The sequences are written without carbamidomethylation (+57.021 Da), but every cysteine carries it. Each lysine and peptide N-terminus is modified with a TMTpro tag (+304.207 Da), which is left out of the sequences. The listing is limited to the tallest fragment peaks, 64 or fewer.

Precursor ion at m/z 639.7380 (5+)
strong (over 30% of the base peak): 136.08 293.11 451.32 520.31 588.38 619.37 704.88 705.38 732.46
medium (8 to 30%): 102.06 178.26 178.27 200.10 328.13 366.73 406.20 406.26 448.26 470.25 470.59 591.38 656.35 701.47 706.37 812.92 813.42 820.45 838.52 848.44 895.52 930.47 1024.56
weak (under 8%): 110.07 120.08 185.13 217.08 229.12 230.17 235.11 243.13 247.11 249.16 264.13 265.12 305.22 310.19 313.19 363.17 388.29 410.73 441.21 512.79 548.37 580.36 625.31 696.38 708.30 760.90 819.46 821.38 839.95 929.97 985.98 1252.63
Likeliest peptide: TNVLYELAQYASEPSEQEHLHK (99%)
Modifications: only the fixed ones
Share of listed intensity explained: 78%
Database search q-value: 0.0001
Source protein: NADPH--cytochrome P450 reductase (Por, P37040)
Location: 383-404
Protein's organism: Mus musculus
Precursor neutral mass: 3193.654 Da
Ion assignments: E immonium at 102.06 | H immonium at 110.07 | Y immonium at 136.08 | internal LA at 185.13 | internal AQ at 200.10 | internal SE at 217.08 | internal YA at 235.11 | internal EL at 243.13 | internal YE-CO at 265.12 | internal YE at 293.11 | cleaved tag at 305.22 | internal LAQ at 313.19 | internal AQY at 363.17 | internal LYE at 406.20 | b1 at 406.26 | y1 at 451.32 | y9^3+ at 470.25 | y9^3+ iso1 at 470.59 | b2 at 520.31 | y2 at 588.38 | a3 at 591.38 | b3 at 619.37 | y8^2+ at 656.35 | y3 at 701.47 | y9^2+ at 704.88 | y9^2+ iso1 at 705.38 | b4 at 732.46 | y11^2+ at 812.92 | y11^2+ iso1 at 813.42 | y4 at 838.52 | y12^2+ at 848.44 | b5 at 895.52 | y13^2+ at 929.97 | y21^3+ at 930.47 | b6 at 1024.56

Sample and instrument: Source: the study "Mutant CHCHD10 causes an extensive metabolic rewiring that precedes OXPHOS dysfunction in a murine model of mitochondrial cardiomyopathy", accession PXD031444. Biological source: Mus musculus. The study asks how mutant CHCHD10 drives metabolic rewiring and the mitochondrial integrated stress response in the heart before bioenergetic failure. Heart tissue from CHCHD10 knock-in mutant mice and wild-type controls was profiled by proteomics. Sample details: material: heart. Proteins were cut into peptides with trypsin. Which instrument and fragmentation? Orbitrap Fusion Lumos and HCD.